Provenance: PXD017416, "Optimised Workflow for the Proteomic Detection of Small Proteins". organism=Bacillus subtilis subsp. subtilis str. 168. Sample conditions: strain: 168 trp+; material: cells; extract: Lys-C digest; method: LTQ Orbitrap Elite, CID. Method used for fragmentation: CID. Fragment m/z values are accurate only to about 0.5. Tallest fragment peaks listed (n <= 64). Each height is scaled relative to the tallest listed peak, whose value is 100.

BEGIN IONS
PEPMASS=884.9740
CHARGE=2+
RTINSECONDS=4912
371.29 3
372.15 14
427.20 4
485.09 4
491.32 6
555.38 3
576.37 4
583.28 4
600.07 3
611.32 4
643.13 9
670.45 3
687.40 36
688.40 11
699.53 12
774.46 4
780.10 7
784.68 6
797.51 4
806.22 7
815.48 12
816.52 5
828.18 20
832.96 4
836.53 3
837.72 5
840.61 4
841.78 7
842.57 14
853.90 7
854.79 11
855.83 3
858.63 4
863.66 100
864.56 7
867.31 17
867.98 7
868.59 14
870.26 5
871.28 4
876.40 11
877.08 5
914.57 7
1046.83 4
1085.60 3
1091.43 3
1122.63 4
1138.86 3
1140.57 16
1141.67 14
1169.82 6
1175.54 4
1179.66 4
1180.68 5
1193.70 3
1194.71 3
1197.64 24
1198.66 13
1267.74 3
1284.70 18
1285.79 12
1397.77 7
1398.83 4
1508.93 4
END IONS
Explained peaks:
- b4, 372.15
- y4, 491.32
- b7-H2O, 611.32
- y12++, 643.13
- y6, 687.40
- y6 M+1, 688.40
- y13++, 699.53
- y7-H2O, 797.51
- y7, 815.48
- y7 M+1, 816.52
- y16++, 828.18
- y8, 914.57
- y10-H2O, 1122.63
- y10, 1140.57
- y10 M+1, 1141.67
- y11-NH3, 1180.68
- y11, 1197.64
- y11 M+1, 1198.66
- y12-NH3, 1267.74
- y12, 1284.70
- y12 M+1, 1285.79
- y13, 1397.77
- y13 M+1, 1398.83
- b15, 1508.93
Suggested sequence: [Carbamyl]-ASGLLSGPEVKPVTENK (85%) / another sequence or form (15%)
Mods: carbamylation on the N-terminus; Molecular formula: C76H129N21O27; Monoisotopic mass: 1767.9367 Da; Precursor mass error: -1.8 ppm; Backbone bonds with an ion: 10 of 16; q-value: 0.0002; Observed mass: 1767.933 Da